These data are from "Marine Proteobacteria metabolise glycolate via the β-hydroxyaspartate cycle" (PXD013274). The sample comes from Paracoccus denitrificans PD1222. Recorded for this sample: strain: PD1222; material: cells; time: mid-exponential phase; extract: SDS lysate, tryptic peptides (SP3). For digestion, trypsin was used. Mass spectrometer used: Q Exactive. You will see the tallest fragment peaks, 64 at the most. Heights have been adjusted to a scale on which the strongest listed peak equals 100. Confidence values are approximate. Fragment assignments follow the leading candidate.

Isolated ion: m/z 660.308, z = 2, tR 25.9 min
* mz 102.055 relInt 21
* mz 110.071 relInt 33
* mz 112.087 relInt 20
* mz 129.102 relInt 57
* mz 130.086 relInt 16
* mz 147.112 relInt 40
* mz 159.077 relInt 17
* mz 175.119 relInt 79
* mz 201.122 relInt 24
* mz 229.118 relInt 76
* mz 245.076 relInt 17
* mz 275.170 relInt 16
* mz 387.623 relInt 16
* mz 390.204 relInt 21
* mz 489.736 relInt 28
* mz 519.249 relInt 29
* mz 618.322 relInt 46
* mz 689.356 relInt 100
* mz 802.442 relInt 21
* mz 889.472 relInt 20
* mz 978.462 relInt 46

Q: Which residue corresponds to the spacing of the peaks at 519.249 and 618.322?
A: Spacing 99.073 -> valine (V), residue mass 99.068.

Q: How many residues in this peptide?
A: 12 residues in total.

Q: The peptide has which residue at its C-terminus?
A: R (arginine).

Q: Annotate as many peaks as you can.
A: 689.36 -> y6, 175.12 -> y1, 229.12 -> internal-VE, 618.32 -> y5, 519.25 -> y4, 201.12 -> internal-SL, 390.20 -> y3, 802.44 -> y7, 102.06 -> a1, 889.47 -> y8, 112.09 -> imm R-NH3, 245.08 -> b2

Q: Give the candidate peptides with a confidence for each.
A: EDADSLAVESQR (99%)

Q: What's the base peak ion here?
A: m/z 689.356 is identified as y6, representing the last 6 residues (AVESQR), charge 1+.

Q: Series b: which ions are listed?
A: b2.